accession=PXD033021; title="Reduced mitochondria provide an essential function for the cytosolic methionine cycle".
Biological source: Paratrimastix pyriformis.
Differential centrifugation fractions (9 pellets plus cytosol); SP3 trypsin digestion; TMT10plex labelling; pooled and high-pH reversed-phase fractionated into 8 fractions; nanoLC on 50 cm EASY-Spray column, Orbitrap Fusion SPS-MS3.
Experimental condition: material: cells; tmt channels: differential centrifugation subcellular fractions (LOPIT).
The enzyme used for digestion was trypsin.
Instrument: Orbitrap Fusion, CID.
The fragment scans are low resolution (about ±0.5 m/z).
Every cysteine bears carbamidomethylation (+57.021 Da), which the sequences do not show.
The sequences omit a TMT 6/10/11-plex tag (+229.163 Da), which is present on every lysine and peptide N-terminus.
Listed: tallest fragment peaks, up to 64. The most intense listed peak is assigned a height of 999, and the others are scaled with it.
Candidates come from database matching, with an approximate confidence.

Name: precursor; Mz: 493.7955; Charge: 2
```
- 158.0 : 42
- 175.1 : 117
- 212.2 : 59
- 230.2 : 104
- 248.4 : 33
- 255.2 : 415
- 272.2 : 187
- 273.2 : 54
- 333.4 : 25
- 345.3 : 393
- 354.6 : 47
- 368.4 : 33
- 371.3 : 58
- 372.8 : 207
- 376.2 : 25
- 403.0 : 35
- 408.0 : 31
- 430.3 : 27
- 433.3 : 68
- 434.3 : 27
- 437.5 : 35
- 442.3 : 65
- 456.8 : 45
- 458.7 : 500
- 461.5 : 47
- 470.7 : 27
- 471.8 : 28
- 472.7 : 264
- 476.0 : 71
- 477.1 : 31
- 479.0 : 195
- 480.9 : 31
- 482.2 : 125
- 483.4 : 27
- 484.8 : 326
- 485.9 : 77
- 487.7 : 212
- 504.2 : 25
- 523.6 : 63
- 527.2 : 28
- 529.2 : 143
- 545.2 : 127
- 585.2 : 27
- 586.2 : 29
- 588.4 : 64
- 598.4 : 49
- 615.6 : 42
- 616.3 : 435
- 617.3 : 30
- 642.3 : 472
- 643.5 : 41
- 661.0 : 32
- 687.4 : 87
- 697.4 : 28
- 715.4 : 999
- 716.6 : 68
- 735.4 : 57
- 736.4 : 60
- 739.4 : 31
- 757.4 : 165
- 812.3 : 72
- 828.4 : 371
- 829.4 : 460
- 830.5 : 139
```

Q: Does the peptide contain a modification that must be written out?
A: No, none.

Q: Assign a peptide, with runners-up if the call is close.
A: DLSAVPR 0.99

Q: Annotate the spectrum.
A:
- 158.0: y1-NH3
- 175.1: y1
- 272.2: y2
- 345.3: b1
- 371.3: y3
- 430.3: a2
- 442.3: y4
- 484.8: precursor-H2O++
- 529.2: y5
- 545.2: b3
- 616.3: b4
- 617.3: b4 isotope
- 642.3: y6
- 643.5: y6 isotope
- 687.4: a5
- 697.4: b5-H2O
- 715.4: b5